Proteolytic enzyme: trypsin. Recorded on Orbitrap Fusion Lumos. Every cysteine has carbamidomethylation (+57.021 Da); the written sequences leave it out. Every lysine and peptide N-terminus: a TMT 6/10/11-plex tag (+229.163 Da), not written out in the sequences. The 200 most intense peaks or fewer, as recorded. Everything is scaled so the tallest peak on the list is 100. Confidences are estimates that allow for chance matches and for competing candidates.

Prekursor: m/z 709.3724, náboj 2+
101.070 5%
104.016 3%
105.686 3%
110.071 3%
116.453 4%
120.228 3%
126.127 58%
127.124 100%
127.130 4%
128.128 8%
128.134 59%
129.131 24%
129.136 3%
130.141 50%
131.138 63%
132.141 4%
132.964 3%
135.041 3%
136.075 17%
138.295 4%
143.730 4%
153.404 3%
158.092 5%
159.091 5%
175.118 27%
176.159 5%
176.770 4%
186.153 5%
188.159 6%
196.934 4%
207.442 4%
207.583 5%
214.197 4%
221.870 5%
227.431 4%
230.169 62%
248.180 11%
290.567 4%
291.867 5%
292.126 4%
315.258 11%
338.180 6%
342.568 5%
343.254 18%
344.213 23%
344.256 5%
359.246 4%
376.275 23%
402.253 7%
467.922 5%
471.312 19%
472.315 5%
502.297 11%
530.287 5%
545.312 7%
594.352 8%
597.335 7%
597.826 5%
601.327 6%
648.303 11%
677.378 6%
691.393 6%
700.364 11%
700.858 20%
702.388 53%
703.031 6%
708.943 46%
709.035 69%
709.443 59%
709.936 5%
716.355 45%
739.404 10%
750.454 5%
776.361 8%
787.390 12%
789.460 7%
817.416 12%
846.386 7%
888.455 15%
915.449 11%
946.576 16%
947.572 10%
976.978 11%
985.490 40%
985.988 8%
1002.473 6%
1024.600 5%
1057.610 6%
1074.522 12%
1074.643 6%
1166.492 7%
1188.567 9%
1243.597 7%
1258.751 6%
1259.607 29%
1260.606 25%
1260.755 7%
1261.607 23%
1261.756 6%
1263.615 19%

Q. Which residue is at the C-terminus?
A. The residue is arginine (R).

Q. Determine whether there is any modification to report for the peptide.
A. The answer is no.

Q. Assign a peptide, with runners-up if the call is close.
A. NWADAQSQLR - near certain

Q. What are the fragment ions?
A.
* 101.07 = immonium Q
* 126.13 = tag reporter
* 127.12 = tag reporter
* 127.13 = tag reporter
* 128.13 = tag reporter
* 128.13 = tag reporter
* 129.13 = tag reporter
* 129.14 = tag reporter
* 130.14 = tag reporter
* 131.14 = tag reporter
* 132.14 = tag reporter 13C
* 158.09 = y1-NH3+
* 159.09 = immonium W
* 175.12 = y1+
* 230.17 = cleaved tag
* 344.21 = b1+
* 502.30 = a2+
* 530.29 = b2+
* 601.33 = b3+
* 700.36 = prec-H2O++
* 700.86 = prec-NH3++
* 702.39 = y6+
* 716.36 = b4+
* 787.39 = b5+
* 817.42 = y7+
* 888.46 = y8+
* 915.45 = b6+
* 1002.47 = b7+
* 1074.52 = y9+

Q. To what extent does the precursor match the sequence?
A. We calculate m/z 709.3729, so the error is -0.7 ppm.

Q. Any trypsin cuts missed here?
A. No site was missed.